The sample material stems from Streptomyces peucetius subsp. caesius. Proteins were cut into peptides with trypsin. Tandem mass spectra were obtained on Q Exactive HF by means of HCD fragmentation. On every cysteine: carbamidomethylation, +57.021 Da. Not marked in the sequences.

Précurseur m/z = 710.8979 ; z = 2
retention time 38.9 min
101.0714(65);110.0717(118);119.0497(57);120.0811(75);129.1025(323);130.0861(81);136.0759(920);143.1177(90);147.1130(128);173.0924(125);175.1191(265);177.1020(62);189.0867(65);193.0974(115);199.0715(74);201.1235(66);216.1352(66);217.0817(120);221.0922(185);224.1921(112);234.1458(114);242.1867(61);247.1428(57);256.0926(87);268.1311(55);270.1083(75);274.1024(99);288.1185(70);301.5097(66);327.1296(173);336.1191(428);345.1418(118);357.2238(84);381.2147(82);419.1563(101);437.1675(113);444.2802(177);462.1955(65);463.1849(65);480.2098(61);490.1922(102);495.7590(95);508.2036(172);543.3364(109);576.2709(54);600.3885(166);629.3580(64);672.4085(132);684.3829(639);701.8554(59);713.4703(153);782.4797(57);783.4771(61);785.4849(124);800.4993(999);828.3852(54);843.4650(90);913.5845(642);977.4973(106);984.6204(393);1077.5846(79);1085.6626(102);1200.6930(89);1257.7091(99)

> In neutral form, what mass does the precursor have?
1419.781 Da, obtained as 2 × (m/z − 1.00728).

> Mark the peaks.
129.1025 is y(1)-H2O, 130.0861 is y(1)-NH3, 136.0759 is Y immonium, 147.1130 is y(1), 173.0924 is int TA, 189.0867 is int DT-CO, 193.0974 is a(2), 199.0715 is int DT-H2O, 201.1235 is int IS, 216.1352 is y(2)-H2O, 217.0817 is int DT, 221.0922 is b(2), 234.1458 is y(2), 256.0926 is int GDT-H2O, 270.1083 is int DTA-H2O, 274.1024 is int GDT, 288.1185 is int DTA, 336.1191 is b(3), 345.1418 is int GDTA, 357.2238 is int SLR, 419.1563 is b(4)-H2O, 437.1675 is b(4), 444.2802 is y(4), 480.2098 is a(5), 490.1922 is b(5)-H2O, 508.2036 is b(5), 543.3364 is y(10)++, 600.3885 is y(5), 629.3580 is y(12)++, 713.4703 is y(6), 782.4797 is y(7)-H2O, 783.4771 is y(7)-NH3, 800.4993 is y(7), 913.5845 is y(8), 977.4973 is b(9), 984.6204 is y(9), 1085.6626 is y(10), 1200.6930 is y(11), 1257.7091 is y(12)

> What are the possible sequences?
1. YGDTAISLRPLSK	0.99

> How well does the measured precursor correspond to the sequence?
Computed m/z 710.8934, giving +6.4 ppm error.

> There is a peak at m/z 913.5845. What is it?
m/z 913.5845 is labelled y(8), which refers to the last 8 residues (ISLRPLSK), charge 1+.